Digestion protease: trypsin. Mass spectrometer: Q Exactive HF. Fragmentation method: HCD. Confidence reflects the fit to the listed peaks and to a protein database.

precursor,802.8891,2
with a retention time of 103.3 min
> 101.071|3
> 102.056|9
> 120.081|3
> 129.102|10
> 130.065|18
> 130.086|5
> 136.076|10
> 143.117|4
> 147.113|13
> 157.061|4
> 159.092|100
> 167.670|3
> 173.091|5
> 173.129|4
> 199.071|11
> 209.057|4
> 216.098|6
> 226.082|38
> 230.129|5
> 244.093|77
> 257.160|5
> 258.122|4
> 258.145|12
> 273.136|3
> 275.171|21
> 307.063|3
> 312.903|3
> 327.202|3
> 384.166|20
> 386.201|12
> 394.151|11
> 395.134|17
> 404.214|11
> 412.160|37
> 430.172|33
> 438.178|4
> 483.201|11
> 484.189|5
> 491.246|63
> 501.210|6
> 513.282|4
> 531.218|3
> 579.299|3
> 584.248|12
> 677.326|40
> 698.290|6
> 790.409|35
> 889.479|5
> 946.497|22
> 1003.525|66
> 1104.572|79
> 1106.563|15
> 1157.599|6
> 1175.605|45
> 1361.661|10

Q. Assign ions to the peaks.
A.
159.09 → Imm-W
1104.57 → y10
244.09 → b2
1003.53 → y9
491.25 → y4
1175.61 → y11
677.33 → y5
226.08 → b2-18
412.16 → b3-18
790.41 → y6
430.17 → b3
946.50 → y8
275.17 → y2
147.11 → y1
584.25 → b5-18
258.15 → y2-17
386.20 → y3-18
483.20 → b4-18
404.21 → y3
129.10 → y1-18
102.06 → a1
501.21 → b4
1157.60 → y11-18
216.10 → a2
698.29 → b7-18
130.09 → y1-17
889.48 → y7
173.09 → int. AT
230.13 → int. WA-28
257.16 → y2-18
258.12 → int. WA
531.22 → int. WSEQ
327.20 → int. GGVL
579.30 → y11-18^2+
101.07 → Imm-Q

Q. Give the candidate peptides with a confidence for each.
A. ENWATGGVLWSEQK [0.99]

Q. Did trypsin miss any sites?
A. It has none.

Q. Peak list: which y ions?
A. y1, y2, y3, y4, y5, y6, y7, y8, y9, y10 and y11.

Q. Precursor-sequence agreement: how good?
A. m/z calculated: 802.8888. Resulting error: +0.4 ppm.